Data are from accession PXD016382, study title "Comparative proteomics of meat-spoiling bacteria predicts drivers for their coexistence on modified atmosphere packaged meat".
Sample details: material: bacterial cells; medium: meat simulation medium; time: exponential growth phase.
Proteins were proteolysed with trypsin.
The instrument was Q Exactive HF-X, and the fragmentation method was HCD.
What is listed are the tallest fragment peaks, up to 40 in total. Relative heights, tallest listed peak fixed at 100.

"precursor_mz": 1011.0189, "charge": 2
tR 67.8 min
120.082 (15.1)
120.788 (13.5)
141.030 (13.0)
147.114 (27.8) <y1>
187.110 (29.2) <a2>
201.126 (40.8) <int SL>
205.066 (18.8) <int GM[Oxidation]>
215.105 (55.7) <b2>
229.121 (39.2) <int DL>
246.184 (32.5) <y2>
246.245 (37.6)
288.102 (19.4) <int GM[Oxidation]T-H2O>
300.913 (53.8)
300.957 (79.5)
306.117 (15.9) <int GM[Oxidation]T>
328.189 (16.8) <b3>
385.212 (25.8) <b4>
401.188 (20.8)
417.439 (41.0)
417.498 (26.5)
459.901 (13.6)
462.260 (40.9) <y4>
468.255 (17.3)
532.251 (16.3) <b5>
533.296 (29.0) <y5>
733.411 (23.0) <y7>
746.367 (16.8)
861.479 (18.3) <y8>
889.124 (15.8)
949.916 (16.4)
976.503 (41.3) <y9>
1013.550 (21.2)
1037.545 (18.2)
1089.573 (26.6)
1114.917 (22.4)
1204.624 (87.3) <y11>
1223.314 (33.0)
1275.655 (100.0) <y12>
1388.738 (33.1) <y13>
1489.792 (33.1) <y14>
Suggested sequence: DVLGM[Oxidation]TLADLDQSLATDVK
ID confidence: very strong
Other candidates: none
Modifications: oxidation on M5
Chemical formula: C85H145N21O33S
Mass error: +9.8 ppm
Explained intensity: 60%
Observed mass: 2020.023 Da